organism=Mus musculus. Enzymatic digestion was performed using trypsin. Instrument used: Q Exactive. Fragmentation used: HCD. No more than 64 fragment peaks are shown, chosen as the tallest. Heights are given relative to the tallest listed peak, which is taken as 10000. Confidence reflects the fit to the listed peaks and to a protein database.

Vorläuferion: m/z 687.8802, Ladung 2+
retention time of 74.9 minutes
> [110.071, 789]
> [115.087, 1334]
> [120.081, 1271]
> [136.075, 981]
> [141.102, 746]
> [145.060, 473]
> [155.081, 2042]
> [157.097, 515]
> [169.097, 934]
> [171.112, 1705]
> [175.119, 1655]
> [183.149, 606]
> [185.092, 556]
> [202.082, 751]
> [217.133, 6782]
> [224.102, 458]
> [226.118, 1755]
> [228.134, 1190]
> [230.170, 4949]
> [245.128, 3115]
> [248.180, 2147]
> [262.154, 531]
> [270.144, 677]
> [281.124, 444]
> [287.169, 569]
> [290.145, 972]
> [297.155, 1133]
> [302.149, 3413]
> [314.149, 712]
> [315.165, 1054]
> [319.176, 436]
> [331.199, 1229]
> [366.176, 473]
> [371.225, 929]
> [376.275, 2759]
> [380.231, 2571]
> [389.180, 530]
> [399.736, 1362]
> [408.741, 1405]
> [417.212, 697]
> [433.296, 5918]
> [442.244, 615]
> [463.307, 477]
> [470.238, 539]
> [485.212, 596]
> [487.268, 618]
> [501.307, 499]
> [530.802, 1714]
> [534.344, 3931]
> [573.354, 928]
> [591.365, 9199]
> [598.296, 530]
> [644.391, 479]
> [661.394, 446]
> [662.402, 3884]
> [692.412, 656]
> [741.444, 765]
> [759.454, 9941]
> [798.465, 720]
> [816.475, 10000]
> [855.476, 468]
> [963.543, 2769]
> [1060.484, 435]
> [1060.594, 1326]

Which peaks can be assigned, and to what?
ion	m/z
y1	376.275
y2	433.296
y3	534.344
y4	591.365
y5	662.402
y6	759.454
y6++	380.231
y7	816.475
y7++	408.741
y8	963.543
y9	1060.594
y9++	530.802
b2	171.112
b3	228.134
b4	315.165
y4-H2O	573.354
y5-H2O	644.391
y6-H2O	741.444
y6-H2O++	371.225
y7-H2O	798.465
y7-H2O++	399.736
b4-H2O	297.155
b7-H2O	598.296
a4	287.169
internal PA-CO	141.102
internal GS	145.060
internal GP	155.081
internal SP-CO	157.097
internal PA	169.097
internal SP	185.092
internal GGS	202.082
internal PF-CO	217.133
internal GPA	226.118
internal PF	245.128
internal PFG	302.149
internal GSPF	389.180
internal PFGPA	470.238
F immonium	120.081
cleaved tag	230.170

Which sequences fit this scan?
LGGSPFGPAGTGK(tmt) (near certain)

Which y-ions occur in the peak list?
y1, y2, y3, y4, y5, y6, y7, y8 and y9.

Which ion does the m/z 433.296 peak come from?
For m/z 433.296, the assignment is y2: the last 2 residues (GK), charge 1+.

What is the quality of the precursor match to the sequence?
The theoretical m/z is 687.8826, which gives an error of -3.5 ppm.